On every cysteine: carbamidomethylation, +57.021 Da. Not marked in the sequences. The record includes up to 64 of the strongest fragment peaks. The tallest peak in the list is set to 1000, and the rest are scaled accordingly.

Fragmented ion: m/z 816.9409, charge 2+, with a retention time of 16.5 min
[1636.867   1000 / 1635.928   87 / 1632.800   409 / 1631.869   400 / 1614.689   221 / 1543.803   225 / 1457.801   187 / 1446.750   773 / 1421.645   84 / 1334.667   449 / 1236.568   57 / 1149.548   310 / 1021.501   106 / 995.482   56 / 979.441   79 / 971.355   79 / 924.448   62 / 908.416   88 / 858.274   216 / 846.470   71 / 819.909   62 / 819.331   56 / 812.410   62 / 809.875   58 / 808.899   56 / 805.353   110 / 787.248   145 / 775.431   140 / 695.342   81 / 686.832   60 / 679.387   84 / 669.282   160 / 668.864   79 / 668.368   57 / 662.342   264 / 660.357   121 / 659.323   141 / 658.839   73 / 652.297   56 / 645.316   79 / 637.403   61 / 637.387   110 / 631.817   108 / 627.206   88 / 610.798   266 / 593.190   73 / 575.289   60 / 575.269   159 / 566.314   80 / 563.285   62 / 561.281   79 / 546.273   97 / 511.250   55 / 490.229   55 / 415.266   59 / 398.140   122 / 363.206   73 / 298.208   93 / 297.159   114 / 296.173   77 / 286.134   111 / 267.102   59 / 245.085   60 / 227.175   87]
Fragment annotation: -
Call: none found

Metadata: Organism: Akkermansia muciniphila ATCC BAA-835. The sample: strain: ATCC BAA-835; treatment: monoculture; medium: BHI base medium; material: cell pellet; time: 24 h. Enzyme: trypsin. Data acquired on timsTOF Pro.